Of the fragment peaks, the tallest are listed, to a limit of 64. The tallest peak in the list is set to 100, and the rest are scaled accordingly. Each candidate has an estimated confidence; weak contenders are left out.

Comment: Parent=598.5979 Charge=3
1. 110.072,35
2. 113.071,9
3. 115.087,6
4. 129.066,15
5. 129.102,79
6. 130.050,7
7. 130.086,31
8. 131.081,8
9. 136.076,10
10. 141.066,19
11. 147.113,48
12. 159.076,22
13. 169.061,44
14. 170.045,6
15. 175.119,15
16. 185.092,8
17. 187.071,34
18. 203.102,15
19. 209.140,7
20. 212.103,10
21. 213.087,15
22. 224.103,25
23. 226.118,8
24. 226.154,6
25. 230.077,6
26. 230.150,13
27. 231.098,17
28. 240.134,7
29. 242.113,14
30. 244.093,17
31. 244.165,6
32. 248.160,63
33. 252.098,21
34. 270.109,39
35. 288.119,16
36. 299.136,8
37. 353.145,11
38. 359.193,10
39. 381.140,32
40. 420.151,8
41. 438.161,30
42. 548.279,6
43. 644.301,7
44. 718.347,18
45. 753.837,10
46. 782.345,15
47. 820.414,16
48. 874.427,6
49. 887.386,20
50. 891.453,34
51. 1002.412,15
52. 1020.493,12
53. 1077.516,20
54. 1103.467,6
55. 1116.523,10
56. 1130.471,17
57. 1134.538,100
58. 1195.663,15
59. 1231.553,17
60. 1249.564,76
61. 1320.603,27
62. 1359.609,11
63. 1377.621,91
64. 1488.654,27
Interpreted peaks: y1 147.11; y2 248.16; y7 820.41; y8 891.45; y9 1020.49; y10 1077.52; y11 1134.54; y12 1249.56; y13 1320.60; y14 1377.62; y15(2+) 753.84; b2 187.07; b3 288.12; y1-H2O 129.10; y1-NH3 130.09; y2-H2O 230.15; y3-H2O 359.19; y8-NH3 874.43; y11-H2O 1116.52; y12-H2O 1231.55; y14-H2O 1359.61; y15-H2O 1488.65; b2-H2O 169.06; b3-H2O 270.11; a2 159.08; int GA 129.07; int TE-CO 203.10; int TE-H2O 213.09; int DGG 230.08; int TE 231.10; int GAD 244.09
Best hit: EGTEGADGGEAGRTEETK
Conf.: high
Mass error: +0.4 ppm
Protein match: Probable serine incorporator isoform X4 (LOC118262631, A0A9R0CUT8)
Species: Spodoptera frugiperda
Observed mass: 1792.772 Da
Residues the ladder does not order: E1-G2, G12-E16

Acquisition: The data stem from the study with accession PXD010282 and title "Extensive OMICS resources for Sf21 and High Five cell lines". The study covers Spodoptera frugiperda and Trichoplusia ni. Recorded for this sample: strain: Sf21; material: cells; extract: tryptic peptides, high pH reversed-phase prefractionated; method: MaxQuant Andromeda peak list, HCD FTMS. For digestion, trypsin was used. Fragment peaks have been charge-reduced to 1+ wherever their charge could be determined.